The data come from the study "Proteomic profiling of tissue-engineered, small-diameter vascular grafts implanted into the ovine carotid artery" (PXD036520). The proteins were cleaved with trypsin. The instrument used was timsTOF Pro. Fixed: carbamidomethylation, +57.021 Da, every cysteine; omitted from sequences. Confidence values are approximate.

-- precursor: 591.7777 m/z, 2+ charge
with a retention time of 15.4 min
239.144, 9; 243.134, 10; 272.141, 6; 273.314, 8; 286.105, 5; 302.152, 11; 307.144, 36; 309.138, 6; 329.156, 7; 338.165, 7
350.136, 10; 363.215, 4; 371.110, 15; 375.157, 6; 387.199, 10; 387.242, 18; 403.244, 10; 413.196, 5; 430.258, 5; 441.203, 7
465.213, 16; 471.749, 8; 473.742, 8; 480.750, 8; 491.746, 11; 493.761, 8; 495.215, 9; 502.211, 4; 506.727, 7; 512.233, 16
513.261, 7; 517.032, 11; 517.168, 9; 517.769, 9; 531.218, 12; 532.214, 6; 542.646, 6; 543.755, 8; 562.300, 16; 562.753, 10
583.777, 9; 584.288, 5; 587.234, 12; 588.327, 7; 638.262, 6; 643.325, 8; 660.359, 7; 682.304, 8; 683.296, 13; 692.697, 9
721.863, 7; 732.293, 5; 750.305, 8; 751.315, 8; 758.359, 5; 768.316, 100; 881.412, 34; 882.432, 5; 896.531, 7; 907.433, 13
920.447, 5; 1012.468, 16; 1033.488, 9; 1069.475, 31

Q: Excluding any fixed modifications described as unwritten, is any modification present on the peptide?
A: No reportable modification.

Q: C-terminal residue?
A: That is lysine (K).

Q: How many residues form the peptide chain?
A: 11 residues long.

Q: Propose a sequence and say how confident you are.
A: {"LGMLSSEGTCK": "high, 99%"}

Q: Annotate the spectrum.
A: 302.152 b3; 307.144 y2; 441.203 y8++; 465.213 y4; 506.727 y9++; 750.305 y7-H2O; 768.316 y7; 881.412 y8; 1069.475 y10

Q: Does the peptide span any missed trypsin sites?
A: It has none.

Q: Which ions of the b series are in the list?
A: b3.